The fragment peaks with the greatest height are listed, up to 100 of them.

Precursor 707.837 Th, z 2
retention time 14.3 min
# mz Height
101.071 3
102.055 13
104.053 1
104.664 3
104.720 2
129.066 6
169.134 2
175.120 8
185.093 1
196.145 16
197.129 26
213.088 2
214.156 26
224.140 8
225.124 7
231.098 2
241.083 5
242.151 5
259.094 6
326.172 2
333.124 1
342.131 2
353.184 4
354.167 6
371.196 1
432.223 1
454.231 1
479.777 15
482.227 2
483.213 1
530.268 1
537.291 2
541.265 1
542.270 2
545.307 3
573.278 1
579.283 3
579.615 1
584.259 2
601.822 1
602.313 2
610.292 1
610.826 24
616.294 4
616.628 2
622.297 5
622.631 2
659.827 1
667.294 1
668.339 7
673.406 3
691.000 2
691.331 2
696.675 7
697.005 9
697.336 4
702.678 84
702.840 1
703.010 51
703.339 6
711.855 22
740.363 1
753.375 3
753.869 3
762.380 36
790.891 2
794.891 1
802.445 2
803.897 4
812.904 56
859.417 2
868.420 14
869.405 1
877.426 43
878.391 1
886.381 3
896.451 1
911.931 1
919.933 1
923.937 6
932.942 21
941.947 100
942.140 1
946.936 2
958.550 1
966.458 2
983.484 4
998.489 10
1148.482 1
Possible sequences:
#1 MSNVSNQLSSGYK - 90%
Mods: none
Elemental formula: C58H95N17O22S
Calculated monoisotopic mass: 1413.6558 Da
Intensity explained: 2%
Bonds covered: 5 of 12
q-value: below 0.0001
Residues whose order the peaks leave open: M1-N3, N6-L8, S10-K13
Peak annotations:
101.07 Q immonium
104.05 M immonium
333.12 b3
454.23 y4
541.27 y5
896.45 y8
966.46 y9-NH3
983.48 y9
Likely co-fragmented peptide: QIEETTSDFDREKLQER, charge 3, m/z 708.68; its peaks: y1 175.12, b2 242.15, b3 371.20, y3 432.22, y4 545.31, y5 673.41, y6 802.45, y7 958.55

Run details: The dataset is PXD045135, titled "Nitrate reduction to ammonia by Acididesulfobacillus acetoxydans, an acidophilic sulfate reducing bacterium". organism=Acididesulfobacillus acetoxydans. Conditions of this sample: strain: DSM 29876; material: cells; medium: anoxic basal medium with glycerol and yeast extract; time: mid-exponential phase; treatment: nitrate as electron acceptor (20 mM nitrate). Protein cleavage by trypsin. Spectra from Orbitrap Exploris 480, fragmentation method HCD.